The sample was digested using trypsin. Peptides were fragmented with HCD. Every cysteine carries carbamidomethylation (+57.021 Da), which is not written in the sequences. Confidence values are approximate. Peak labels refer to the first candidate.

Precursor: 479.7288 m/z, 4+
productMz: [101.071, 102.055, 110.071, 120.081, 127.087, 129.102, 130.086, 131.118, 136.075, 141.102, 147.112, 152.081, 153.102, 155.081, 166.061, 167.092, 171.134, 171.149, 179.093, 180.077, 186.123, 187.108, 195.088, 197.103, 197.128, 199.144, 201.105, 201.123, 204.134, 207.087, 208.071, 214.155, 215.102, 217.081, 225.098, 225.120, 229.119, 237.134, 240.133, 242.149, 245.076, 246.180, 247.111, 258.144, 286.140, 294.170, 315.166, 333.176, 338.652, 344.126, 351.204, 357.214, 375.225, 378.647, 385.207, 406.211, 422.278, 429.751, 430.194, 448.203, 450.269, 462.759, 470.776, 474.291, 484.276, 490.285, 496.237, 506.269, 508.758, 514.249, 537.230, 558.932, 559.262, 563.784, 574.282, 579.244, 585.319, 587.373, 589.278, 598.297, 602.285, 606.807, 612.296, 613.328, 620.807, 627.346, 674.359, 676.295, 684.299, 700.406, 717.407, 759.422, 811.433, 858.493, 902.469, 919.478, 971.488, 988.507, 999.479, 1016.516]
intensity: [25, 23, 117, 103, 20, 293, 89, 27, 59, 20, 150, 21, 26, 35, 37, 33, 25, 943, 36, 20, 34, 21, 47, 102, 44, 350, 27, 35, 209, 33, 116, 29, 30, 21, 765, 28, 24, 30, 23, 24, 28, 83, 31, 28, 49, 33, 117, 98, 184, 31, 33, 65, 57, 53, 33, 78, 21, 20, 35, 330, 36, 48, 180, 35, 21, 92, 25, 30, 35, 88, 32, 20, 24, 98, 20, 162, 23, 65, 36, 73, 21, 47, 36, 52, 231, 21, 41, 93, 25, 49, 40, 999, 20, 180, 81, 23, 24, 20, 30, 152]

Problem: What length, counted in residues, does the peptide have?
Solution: 18 residues long.

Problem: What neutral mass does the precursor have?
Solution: First m/z − 1.00728, then × 4: 1914.886 Da.

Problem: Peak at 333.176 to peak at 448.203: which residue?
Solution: The residue mass of aspartate (D) is 115.027, which matches the gap of 115.027.

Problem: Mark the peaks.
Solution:
Imm-E 102.055
Imm-H 110.071
y1-H2O 129.102
y1-NH3 130.086
y1 147.112
y3++ 167.092
y2-H2O 186.123
y2-NH3 187.108
a2 197.103
y2 204.134
b2-H2O 207.087
b2 225.098
y3-H2O 315.166
y3 333.176
y6++ 338.652
internal-PMD 344.126
internal-PGPV 351.204
b8++ 406.211
y4-H2O 430.194
y4 448.203
internal-PGPVV 450.269
b9++ 462.759
b10++ 506.269
b11++ 563.784
y5 579.244
b12-NH3++ 612.296
b12++ 620.807
b7 674.359
y6 676.295

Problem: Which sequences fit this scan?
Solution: SHPGPVVHISDNPMDEGK
Assignment confidence: near certain